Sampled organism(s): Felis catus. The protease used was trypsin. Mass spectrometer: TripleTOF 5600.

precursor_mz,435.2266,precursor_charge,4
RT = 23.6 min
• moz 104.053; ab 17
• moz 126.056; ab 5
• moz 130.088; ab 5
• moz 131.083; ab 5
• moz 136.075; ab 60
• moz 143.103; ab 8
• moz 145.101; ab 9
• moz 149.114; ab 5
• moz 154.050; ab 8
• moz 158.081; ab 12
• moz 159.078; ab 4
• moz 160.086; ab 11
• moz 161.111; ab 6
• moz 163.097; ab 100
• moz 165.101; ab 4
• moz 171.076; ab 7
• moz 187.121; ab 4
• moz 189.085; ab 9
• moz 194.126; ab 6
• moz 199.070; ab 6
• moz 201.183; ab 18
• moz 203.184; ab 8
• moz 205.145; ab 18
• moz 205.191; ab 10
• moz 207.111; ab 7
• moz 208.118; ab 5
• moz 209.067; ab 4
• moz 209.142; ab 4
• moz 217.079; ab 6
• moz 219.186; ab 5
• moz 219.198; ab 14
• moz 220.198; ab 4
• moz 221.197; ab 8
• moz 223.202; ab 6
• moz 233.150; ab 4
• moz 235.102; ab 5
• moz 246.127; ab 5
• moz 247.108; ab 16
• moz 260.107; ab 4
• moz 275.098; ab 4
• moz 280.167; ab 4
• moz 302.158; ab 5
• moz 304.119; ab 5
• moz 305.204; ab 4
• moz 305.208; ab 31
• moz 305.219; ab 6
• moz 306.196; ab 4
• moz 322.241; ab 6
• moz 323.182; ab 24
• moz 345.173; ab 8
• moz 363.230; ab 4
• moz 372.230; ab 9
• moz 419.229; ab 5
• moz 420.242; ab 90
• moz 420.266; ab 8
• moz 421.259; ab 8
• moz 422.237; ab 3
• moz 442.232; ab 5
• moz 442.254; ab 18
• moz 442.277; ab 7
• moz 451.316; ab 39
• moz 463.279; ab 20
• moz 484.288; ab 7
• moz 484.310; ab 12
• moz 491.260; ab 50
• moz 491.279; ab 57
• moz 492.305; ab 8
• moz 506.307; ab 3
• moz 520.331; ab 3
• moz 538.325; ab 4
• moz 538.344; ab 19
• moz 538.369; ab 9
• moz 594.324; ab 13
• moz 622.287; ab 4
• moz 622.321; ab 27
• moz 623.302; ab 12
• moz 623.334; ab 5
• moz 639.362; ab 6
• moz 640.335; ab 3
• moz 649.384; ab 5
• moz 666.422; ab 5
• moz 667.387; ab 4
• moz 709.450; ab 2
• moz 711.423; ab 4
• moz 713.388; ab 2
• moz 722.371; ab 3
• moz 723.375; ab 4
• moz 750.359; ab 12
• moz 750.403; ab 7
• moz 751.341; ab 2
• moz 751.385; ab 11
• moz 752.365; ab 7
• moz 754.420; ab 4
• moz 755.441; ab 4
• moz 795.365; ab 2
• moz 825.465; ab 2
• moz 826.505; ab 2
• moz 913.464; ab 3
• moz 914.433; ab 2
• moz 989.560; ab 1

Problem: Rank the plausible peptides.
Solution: [+304.2054]-DAMQYASESK[+304.2054]
Confidence: 99%

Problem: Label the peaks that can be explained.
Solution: {"y1": 451.316, "y2": 538.344, "y3": 667.387, "y4": 754.420, "y5": 825.465, "b1": 420.242, "b2": 491.279, "b3": 622.321, "y2-H2O": 520.331, "y3-H2O": 649.384, "a2": 463.279, "a3": 594.324, "immonium M": 104.053, "immonium Y": 136.075}

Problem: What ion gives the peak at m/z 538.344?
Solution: The annotation at m/z 538.344 is y2, which stands for the last 2 residues (SK), charge 1+.

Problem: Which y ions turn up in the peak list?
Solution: y1, y2, y3, y4 and y5.